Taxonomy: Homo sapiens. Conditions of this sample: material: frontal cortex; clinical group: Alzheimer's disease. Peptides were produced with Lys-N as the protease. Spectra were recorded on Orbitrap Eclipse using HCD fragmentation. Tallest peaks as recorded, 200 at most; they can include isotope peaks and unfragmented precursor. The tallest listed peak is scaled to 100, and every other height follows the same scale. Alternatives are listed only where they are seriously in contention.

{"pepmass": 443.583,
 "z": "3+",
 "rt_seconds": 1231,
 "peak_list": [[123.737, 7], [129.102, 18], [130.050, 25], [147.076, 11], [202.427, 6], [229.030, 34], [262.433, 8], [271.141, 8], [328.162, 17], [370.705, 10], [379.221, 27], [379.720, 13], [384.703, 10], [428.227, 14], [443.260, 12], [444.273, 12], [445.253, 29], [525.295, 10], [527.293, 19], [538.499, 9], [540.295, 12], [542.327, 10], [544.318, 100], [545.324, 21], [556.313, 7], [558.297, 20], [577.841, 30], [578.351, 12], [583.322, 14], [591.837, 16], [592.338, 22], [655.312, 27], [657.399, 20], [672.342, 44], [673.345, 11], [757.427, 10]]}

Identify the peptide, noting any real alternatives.
KRASDNLVRAAQ
Certainty: 99%

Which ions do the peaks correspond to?
544.318 is y5 | 672.342 is b6 | 445.253 is y4 | 655.312 is b6-NH3 | 130.050 is y1-NH3 | 592.338 is b11++ M+1 | 545.324 is y5 M+1 | 657.399 is y6 | 558.297 is b5 | 527.293 is y5-NH3 | 328.162 is b6-NH3++ | 591.837 is b11++ | 583.322 is b11-NH3++ | 428.227 is y4-NH3 | 540.295 is b5-H2O | 147.076 is y1 | 673.345 is b6 M+1 | 384.703 is b7-NH3++ | 271.141 is b5-NH3++ | 556.313 is b10++

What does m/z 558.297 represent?
The m/z 558.297 peak is b5, meaning the first 5 residues (KRASD), charge 1+.